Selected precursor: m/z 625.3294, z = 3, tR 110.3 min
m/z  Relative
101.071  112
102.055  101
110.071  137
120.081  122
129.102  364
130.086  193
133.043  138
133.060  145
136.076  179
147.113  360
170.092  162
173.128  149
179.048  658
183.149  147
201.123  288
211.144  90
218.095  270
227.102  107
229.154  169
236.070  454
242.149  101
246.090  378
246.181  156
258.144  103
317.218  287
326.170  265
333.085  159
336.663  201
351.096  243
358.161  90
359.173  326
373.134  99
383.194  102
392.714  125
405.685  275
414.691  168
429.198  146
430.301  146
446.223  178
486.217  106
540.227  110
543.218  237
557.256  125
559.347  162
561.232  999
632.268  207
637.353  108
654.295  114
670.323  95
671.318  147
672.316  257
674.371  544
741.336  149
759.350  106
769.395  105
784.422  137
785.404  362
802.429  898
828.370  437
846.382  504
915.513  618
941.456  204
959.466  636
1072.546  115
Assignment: KETSPESSLIQDEIAVK
Est. probability: 99%
Chemical formula: C80H136N20O31; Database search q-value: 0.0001; Protein match: Microtubule-associated protein 2 (MAP2, P11137); Position in protein: 1152-1168; Protein's organism: Homo sapiens; Observed mass: 1872.966 Da
Peak assignments:
* 101.07 = imm Q
* 102.06 = imm E
* 129.10 = y(1)-H2O
* 130.09 = y(1)-NH3
* 147.11 = y(1)
* 173.13 = internal SL-CO
* 201.12 = internal SL
* 227.10 = internal PE
* 229.15 = y(2)-NH3
* 242.15 = internal IQ
* 246.18 = y(2)
* 258.14 = b(2)
* 317.22 = y(3)
* 336.66 = b(6)²⁺
* 358.16 = internal DEI
* 373.13 = internal QDE
* 392.71 = y(7)-H2O²⁺
* 414.69 = b(8)-H2O²⁺
* 429.20 = b(4)-NH3
* 430.30 = y(4)
* 446.22 = b(4)
* 486.22 = internal IQDE
* 559.35 = y(5)
* 672.32 = b(6)
* 674.37 = y(6)
* 741.34 = b(7)-H2O
* 759.35 = b(7)
* 784.42 = y(7)-H2O
* 785.40 = y(7)-NH3
* 802.43 = y(7)
* 828.37 = b(8)-H2O
* 846.38 = b(8)
* 915.51 = y(8)
* 941.46 = b(9)-H2O
* 959.47 = b(9)
* 1072.55 = b(10)

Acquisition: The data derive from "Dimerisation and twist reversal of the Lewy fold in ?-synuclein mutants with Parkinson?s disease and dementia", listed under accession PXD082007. The sample was taken from Homo sapiens. Sarkosyl-insoluble pellets dissolved in hexafluoroisopropanol, dried, reduced/alkylated in urea, digested with Lys-C then trypsin, desalted on C18/Poros R3 stage tips; label-free LC-MS/MS on Q Exactive Plus Orbitrap. Conditions of this sample: material: brain; extract: sarkosyl-insoluble fraction; method: label-free LC-MS/MS, Q Exactive Plus. Proteins were subjected to digestion with trypsin. Ions fragmented via HCD.